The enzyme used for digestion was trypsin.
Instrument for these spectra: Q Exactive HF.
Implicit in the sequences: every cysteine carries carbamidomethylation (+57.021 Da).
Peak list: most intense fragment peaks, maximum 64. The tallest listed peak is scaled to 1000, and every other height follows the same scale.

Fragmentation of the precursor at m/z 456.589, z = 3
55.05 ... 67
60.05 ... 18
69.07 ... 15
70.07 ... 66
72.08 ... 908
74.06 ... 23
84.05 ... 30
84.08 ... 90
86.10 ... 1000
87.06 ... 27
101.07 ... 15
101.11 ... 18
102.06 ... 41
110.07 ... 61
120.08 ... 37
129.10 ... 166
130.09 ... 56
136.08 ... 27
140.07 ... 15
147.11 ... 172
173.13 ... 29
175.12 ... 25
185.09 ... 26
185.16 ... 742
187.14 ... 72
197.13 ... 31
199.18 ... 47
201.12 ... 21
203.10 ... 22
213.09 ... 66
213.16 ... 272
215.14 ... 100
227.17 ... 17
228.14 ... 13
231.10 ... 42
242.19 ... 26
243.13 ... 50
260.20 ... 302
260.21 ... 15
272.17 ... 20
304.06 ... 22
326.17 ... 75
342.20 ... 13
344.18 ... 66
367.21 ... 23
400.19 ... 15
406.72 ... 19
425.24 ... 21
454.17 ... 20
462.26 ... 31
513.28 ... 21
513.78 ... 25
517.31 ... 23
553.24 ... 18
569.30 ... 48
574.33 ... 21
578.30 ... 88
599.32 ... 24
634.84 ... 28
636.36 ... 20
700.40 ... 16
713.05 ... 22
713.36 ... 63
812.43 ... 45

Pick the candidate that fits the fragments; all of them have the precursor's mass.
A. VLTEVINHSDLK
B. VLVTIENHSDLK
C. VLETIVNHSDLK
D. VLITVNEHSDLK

C
Count of matched b and y ions: 9 for A, 9 for B, 13 for C and 8 for D.

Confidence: near certain
Assignments:
* 60.05 = Imm-S
* 72.08 = Imm-V
* 74.06 = y1²⁺
* 84.05 = Imm-E-H2O
* 84.08 = Imm-K-NH3
* 86.10 = Imm-L/I
* 87.06 = Imm-N
* 101.11 = Imm-K
* 102.06 = Imm-E
* 110.07 = Imm-H
* 129.10 = y1-H2O
* 130.09 = y1-NH3
* 147.11 = y1
* 185.16 = a2
* 187.14 = TI-CO internal
* 197.13 = TI-H2O internal
* 203.10 = ET-CO internal
* 213.09 = ET-H2O internal
* 213.16 = b2
* 215.14 = TI internal
* 231.10 = ET internal
* 242.19 = y2-H2O
* 243.13 = LE internal
* 260.20 = y2
* 326.17 = LET-H2O internal
* 342.20 = b3
* 344.18 = LET internal
* 406.72 = y7²⁺
* 425.24 = b4-H2O
* 454.17 = NHSD internal
* 462.26 = y4
* 513.78 = y9²⁺
* 569.30 = y10-H2O²⁺
* 578.30 = y10²⁺
* 599.32 = y5
* 634.84 = y11²⁺
* 713.36 = y6
* 812.43 = y7